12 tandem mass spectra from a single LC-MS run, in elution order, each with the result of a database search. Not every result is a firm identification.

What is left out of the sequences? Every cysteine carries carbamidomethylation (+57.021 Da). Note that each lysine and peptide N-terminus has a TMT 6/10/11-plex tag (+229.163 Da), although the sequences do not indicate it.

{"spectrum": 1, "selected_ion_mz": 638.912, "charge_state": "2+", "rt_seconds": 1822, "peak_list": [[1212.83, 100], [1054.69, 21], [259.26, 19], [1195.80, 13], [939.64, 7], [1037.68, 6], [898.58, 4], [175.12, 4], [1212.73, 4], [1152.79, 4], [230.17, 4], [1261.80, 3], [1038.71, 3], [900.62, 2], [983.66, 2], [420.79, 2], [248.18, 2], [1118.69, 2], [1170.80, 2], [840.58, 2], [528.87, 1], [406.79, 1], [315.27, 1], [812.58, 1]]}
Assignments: 175.12 [y1], 900.62 [y6], 840.58 [b4-64], 939.64 [b5-64], 1038.71 [b6-64], 230.17 [cleaved tag]
Interpretation: M[+15.9949]KGIVVR
Posterior probability: 90%
Could also be: nothing close
Calculated mass: 1275.8103 Da; Matched intensity: 10%; Backbone bonds with an ion: 2 of 6; Source protein: Glycine betaine transport ATP-binding protein OpuAA (opuAA, P46920); Neutral mass: 1275.809 Da

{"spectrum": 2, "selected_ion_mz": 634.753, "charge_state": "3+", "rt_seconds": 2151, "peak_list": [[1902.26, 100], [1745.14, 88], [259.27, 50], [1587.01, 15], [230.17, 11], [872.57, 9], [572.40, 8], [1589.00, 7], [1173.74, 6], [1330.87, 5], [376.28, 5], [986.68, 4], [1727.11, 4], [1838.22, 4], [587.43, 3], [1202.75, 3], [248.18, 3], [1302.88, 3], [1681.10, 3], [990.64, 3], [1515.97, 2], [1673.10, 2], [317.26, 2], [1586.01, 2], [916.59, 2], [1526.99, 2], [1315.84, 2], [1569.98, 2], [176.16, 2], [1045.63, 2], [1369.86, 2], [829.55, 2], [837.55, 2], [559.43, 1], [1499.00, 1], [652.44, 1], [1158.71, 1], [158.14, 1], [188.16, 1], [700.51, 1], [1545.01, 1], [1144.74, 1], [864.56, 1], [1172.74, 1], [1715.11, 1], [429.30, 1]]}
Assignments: 376.28 [y1], 572.40 [y3], 986.68 [y5], 1202.75 [y7], 1315.84 [y8], 587.43 [b1], 700.51 [b2], 916.59 [b4], 1330.87 [b6], 1526.99 [b8], 559.43 [a1], 1302.88 [a6], 1499.00 [a8], 1902.26 [p], 230.17 [cleaved tag]
Interpretation: KISEGKPVK
Posterior probability: 90%
Could also be: nothing close
Calculated mass: 1901.2485 Da; Matched intensity: 41%; Backbone bonds with an ion: 5 of 8; Source protein: Alkaline phosphatase 4 (phoA, P19406); Neutral mass: 1901.237 Da

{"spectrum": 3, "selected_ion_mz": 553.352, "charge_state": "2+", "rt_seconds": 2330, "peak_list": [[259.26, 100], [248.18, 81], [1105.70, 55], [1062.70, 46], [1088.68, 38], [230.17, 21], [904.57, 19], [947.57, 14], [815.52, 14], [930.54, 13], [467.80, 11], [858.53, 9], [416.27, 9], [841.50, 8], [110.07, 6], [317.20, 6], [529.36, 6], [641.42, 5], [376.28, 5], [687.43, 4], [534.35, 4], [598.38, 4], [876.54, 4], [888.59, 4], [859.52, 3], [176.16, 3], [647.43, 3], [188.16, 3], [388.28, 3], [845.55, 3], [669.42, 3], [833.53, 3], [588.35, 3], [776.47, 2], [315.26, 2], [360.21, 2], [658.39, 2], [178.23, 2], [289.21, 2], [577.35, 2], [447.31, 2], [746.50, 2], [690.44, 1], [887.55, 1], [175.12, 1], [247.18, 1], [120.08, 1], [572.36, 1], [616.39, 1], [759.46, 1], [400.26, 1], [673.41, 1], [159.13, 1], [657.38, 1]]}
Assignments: 376.28 [y1], 447.31 [y2], 317.20 [b1], 588.35 [b4], 289.21 [a1], 1105.70 [p], 230.17 [cleaved tag]
Interpretation: SITGAAK
Posterior probability: 45%
Could also be: nothing close
Neutral mass: 1104.689 Da

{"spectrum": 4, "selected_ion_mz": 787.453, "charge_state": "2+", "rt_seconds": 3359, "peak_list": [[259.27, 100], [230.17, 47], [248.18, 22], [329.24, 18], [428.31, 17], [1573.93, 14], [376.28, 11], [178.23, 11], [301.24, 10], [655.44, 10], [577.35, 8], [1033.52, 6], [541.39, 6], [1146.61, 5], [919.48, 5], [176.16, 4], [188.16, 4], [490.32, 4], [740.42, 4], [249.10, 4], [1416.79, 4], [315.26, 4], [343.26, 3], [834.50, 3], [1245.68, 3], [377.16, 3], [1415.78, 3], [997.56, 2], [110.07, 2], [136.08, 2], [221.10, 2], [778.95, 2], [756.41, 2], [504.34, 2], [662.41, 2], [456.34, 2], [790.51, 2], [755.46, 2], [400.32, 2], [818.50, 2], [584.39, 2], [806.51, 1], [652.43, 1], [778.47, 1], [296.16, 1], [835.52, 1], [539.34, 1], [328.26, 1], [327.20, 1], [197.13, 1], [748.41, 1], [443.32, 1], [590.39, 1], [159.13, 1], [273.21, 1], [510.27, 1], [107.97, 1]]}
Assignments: nothing assigned
Interpretation: unassigned
Neutral mass: 1572.891 Da

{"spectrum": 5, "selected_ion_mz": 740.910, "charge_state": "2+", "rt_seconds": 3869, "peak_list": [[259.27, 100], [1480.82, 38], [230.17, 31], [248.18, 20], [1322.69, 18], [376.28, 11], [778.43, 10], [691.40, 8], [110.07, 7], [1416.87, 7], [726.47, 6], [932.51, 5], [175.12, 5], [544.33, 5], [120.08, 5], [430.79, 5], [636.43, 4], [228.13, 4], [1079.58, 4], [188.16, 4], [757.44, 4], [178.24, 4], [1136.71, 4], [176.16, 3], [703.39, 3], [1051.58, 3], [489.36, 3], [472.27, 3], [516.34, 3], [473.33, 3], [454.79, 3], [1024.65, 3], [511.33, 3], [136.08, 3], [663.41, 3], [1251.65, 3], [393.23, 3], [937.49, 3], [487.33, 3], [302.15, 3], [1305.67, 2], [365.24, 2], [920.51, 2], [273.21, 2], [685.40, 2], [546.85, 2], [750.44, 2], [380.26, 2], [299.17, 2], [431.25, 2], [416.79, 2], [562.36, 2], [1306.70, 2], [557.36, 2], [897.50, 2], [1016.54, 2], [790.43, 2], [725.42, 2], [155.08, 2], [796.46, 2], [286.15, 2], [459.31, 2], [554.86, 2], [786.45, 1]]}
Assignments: 175.12 [y1], 703.39 [y6], 790.43 [y7], 937.49 [y8], 431.25 [b3], 544.33 [b4], 691.40 [b5], 778.43 [b6], 932.51 [b8], 1079.58 [b9], 1306.70 [b11], 286.15 [y2-17], 516.34 [a4], 663.41 [a5], 750.44 [a6], 1051.58 [a9], 1480.82 [p], 120.08 [imm(F)], 230.17 [cleaved tag]
Interpretation: GSGLFSPGFVQR
Posterior probability: 90%
Could also be: nothing close
Calculated mass: 1479.8037 Da; Matched intensity: 34%; Backbone bonds with an ion: 7 of 11; Source protein: Spore germination lipase LipC (lipC, P42969); Neutral mass: 1479.805 Da

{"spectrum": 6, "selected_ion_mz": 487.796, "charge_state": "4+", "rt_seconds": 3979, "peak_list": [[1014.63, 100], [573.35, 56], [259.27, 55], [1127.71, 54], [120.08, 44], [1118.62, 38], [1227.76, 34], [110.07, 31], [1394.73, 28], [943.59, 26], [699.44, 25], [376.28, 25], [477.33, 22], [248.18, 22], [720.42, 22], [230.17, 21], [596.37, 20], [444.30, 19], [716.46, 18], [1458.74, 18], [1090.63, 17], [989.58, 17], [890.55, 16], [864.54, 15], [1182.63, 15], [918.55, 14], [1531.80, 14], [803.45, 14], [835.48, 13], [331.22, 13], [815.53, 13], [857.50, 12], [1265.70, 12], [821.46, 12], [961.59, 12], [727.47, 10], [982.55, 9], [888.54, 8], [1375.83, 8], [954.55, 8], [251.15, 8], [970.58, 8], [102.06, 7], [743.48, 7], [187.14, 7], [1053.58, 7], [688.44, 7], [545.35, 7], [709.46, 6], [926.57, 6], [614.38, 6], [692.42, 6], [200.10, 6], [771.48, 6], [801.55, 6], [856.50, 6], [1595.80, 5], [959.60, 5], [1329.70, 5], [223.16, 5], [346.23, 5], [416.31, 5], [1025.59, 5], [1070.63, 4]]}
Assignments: 376.28 [y1], 716.46 [y4], 815.53 [y5], 943.59 [y6], 1014.63 [y7], 1127.71 [y8], 1375.83 [y10], 331.22 [b1], 444.30 [b2], 573.35 [b3], 720.42 [b4], 821.46 [b5], 699.44 [y4-17], 926.57 [y6-17], 803.45 [b5-18], 416.31 [a2], 545.35 [a3], 692.42 [a4], 200.10 [int AQ], 102.06 [imm(E)], 120.08 [imm(F)], 230.17 [cleaved tag]
Interpretation: TIEFTIAQVPSRK
Posterior probability: 99%
Could also be: nothing close
Calculated mass: 1947.1559 Da; Matched intensity: 47%; Backbone bonds with an ion: 10 of 12; Source protein: Putative sporulation-specific glycosylase YdhD (ydhD, O05495); Neutral mass: 1947.155 Da

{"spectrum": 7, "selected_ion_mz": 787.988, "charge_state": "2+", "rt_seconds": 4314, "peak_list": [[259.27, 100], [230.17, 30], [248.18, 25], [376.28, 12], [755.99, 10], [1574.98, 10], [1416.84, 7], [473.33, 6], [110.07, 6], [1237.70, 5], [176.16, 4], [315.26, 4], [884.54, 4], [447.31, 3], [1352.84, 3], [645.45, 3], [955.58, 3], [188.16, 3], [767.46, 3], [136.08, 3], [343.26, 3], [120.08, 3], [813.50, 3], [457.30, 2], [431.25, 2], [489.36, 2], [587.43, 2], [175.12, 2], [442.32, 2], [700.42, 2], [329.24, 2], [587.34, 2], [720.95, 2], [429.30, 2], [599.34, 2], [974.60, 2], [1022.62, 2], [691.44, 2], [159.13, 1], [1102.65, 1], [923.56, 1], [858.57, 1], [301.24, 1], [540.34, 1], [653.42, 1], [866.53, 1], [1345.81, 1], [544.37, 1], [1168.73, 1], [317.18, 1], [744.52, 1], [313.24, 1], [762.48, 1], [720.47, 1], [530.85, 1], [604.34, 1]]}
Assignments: 376.28 [y1], 489.36 [y2], 645.45 [y4], 744.52 [y5], 858.57 [y6], 343.26 [b1], 457.30 [b2], 604.34 [b3], 1168.73 [y9-64], 540.34 [b3-64], 653.42 [b4-64], 767.46 [b5-64], 866.53 [b6-64], 923.56 [b7-64], 1022.62 [b8-64], 315.26 [a1], 429.30 [a2], 755.99 [p-64^2+], 1574.98 [p], 230.17 [cleaved tag]
Interpretation: LNM[+15.9949]LNVGVIK
Posterior probability: 90%
Could also be: nothing close
Calculated mass: 1573.9631 Da; Matched intensity: 31%; Backbone bonds with an ion: 8 of 9; Source protein: UPF0435 protein YfkK (yfkK, O35019); Neutral mass: 1573.961 Da

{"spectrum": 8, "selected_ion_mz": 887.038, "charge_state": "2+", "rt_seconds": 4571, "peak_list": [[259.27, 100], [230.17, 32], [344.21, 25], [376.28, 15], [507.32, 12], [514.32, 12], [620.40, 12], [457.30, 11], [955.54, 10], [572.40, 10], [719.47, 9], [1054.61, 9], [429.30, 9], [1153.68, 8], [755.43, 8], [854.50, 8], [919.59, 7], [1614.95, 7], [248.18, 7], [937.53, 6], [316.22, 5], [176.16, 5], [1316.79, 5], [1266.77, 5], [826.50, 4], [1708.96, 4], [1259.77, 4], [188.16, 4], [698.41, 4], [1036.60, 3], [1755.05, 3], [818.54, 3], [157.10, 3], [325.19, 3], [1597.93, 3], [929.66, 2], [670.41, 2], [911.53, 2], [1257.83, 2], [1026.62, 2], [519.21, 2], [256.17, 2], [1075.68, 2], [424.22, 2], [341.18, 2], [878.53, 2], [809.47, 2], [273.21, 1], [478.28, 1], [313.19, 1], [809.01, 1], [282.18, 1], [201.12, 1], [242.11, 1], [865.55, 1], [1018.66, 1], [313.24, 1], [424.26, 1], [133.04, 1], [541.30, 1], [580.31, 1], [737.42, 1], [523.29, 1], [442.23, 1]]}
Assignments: 376.28 [y1], 507.32 [y2], 620.40 [y3], 719.47 [y4], 818.54 [y5], 919.59 [y6], 1018.66 [y7], 1075.68 [y8], 1259.77 [y10], 1316.79 [y11], 344.21 [b1], 457.30 [b2], 514.32 [b3], 698.41 [b5], 755.43 [b6], 854.50 [b7], 955.54 [b8], 1054.61 [b9], 1153.68 [b10], 1266.77 [b11], 737.42 [b6-18], 937.53 [b8-18], 1036.60 [b9-18], 316.22 [a1], 429.30 [a2], 670.41 [a5], 826.50 [a7], 1026.62 [a9], 878.53 [p-17^2+], 157.10 [int GV], 201.12 [int VT], 242.11 [int GPS], 341.18 [int PSGV], 442.23 [int PSGVT], 541.30 [int PSGVTV], 230.17 [cleaved tag]
Interpretation: NLGPSGVTVVIMK
Posterior probability: 99%
Could also be: nothing close
Calculated mass: 1772.0636 Da; Matched intensity: 59%; Backbone bonds with an ion: 11 of 12; Source protein: Phosphoserine aminotransferase (serC, P80862); Neutral mass: 1772.061 Da

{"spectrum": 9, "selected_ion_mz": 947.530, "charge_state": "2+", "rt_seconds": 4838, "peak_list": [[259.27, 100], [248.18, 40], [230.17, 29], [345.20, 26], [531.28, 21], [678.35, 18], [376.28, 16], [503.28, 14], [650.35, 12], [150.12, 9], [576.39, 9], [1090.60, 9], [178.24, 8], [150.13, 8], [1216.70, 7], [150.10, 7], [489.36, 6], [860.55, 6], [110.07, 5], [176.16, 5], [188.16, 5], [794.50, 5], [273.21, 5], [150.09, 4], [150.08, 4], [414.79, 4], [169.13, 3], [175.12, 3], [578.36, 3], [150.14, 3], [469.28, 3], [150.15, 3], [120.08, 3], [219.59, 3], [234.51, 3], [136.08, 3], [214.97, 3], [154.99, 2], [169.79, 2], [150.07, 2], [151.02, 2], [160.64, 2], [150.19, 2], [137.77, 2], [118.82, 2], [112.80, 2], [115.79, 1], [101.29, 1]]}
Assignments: 376.28 [y1], 489.36 [y2], 576.39 [y3], 860.55 [y6], 345.20 [b1], 531.28 [b2], 678.35 [b3], 503.28 [a2], 650.35 [a3], 120.08 [imm(F)], 230.17 [cleaved tag]
Interpretation: DWFPATSGNLSIK
Posterior probability: 85%
Could also be: nothing close
Calculated mass: 1893.0402 Da; Matched intensity: 36%; Backbone bonds with an ion: 7 of 12; Source protein: Methylthioribulose-1-phosphate dehydratase (mtnB, O31668); Neutral mass: 1893.045 Da

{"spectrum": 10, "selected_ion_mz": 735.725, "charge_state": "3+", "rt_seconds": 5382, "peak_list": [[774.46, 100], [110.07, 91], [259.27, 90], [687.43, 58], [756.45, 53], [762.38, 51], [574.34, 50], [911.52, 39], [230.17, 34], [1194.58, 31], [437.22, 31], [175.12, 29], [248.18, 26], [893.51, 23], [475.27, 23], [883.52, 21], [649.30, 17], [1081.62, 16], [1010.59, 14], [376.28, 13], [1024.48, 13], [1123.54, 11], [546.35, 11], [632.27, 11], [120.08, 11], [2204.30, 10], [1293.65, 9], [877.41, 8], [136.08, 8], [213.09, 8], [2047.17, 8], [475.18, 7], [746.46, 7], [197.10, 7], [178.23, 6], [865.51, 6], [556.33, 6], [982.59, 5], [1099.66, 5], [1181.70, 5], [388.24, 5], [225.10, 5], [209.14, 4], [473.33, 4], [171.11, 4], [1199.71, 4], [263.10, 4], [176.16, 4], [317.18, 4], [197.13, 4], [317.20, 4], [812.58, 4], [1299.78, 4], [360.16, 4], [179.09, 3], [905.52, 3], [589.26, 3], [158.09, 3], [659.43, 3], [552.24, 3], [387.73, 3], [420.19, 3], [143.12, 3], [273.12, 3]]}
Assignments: nothing assigned
Interpretation: unidentified
Neutral mass: 2204.153 Da

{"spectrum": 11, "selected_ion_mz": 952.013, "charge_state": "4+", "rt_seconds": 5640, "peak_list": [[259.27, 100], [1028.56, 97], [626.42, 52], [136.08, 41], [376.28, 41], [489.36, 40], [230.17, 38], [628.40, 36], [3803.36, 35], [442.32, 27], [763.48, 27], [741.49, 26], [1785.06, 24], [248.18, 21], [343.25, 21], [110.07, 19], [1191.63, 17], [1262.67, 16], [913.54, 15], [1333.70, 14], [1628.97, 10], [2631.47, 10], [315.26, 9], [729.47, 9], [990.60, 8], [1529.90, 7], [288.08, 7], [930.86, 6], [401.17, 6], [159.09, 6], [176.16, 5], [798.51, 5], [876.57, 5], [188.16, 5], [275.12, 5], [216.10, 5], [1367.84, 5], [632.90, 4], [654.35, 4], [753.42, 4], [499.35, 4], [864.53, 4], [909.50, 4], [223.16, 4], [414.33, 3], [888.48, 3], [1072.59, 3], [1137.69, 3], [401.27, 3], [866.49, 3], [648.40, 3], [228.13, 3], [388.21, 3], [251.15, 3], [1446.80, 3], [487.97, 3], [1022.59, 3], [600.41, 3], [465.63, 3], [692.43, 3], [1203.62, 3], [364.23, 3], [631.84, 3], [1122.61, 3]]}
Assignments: nothing assigned
Interpretation: unidentified
Neutral mass: 3804.023 Da

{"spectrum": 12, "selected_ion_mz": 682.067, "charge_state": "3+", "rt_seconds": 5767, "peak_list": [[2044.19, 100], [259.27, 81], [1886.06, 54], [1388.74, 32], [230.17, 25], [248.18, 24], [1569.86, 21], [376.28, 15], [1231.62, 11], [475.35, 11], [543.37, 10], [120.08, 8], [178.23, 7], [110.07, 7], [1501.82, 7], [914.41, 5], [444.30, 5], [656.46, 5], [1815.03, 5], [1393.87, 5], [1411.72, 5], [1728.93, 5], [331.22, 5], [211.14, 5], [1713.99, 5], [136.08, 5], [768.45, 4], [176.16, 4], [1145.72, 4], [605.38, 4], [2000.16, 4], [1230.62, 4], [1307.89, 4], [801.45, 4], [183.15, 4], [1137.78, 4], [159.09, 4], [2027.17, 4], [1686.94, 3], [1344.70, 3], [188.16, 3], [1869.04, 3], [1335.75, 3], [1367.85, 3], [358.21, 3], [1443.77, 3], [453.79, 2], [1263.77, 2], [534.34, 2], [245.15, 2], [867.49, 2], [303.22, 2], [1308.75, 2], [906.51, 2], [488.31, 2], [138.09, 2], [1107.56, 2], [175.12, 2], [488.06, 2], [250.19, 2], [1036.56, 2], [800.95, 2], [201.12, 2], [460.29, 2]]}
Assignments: 175.12 [y1], 1388.74 [y9], 1501.82 [y10], 800.95 [y11^2+], 1713.99 [y12], 331.22 [b1], 444.30 [b2], 543.37 [b3], 656.46 [b4], 303.22 [a1], 2044.19 [p], 120.08 [imm(F)], 230.17 [cleaved tag]
Interpretation: TLVLPEEQPFEKR
Posterior probability: 60%
Could also be: nothing close
Neutral mass: 2043.179 Da

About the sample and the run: The analysed material came from Bacillus subtilis PY79. The sample: strain: PY79; material: mature spores; extract: high pH reversed-phase peptide fraction; fraction: 7. The protein sample was treated with trypsin for digestion. Acquisition instrument: Orbitrap Fusion.